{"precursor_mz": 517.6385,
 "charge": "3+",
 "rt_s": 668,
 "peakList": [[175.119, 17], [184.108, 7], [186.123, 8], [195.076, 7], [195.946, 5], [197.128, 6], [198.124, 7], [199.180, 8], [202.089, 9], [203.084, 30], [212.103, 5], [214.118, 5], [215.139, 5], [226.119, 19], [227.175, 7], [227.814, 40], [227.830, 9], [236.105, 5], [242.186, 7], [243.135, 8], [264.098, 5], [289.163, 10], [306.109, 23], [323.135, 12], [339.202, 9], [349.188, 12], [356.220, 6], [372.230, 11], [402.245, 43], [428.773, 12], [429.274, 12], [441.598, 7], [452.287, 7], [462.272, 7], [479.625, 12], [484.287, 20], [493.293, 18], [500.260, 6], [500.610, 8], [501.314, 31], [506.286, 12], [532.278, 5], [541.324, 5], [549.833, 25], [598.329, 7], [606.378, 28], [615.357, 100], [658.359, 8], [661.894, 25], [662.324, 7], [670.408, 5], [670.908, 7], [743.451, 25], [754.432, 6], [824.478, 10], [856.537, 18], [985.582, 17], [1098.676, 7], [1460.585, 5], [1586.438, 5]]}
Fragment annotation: [(175.119, "y1"), (289.163, "y2"), (402.245, "y3"), (501.314, "y4"), (615.357, "y5"), (743.451, "y6"), (372.230, "y6^2+"), (856.537, "y7"), (428.773, "y7^2+"), (985.582, "y8"), (493.293, "y8^2+"), (1098.676, "y9"), (549.833, "y9^2+"), (606.378, "y10^2+"), (670.408, "y11^2+"), (479.625, "y12^3+"), (212.103, "b2"), (484.287, "y4-NH3"), (598.329, "y5-NH3"), (541.324, "y9-NH3^2+"), (661.894, "y11-NH3^2+"), (195.076, "b2-NH3"), (323.135, "b3-NH3"), (184.108, "a2"), (186.123, "int NV-CO"), (198.124, "int PQ-CO"), (199.180, "int LI-CO"), (214.118, "int NV"), (215.139, "int IE-CO"), (226.119, "int PQ"), (227.175, "int LI"), (242.186, "int LK"), (243.135, "int IE"), (339.202, "int PQL"), (356.220, "int LIE"), (452.287, "int PQLI"), (429.274, "y7^2+ M+1"), (670.908, "y11^2+ M+1")]
Potential peptides:
#1 NPQLIELKNVLNR (0.99)
Modifications: none
Chemical formula: C68H119N21O20
Calculated monoisotopic mass: 1549.8940 Da
Backbone bonds with an ion: 12 of 12
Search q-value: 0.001
Measured neutral mass: 1549.894 Da

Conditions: The specimen is from Campylobacter jejuni. Colonies lysed in urea or SDS loading buffer with heat, short SDS-PAGE stacking into one band, in-gel trypsin digestion, desalting; nanoLC C18 20-min gradient, Orbitrap Exploris 240 positive mode DDA. The sample: material: bacterial colonies isolated from retail chicken meat; medium: selective agar, microaerobic, 37 °C; extract: whole-cell lysate, in-gel trypsin digest. Enzymatic digestion was performed using trypsin. The instrument in this experiment was Orbitrap Exploris 240.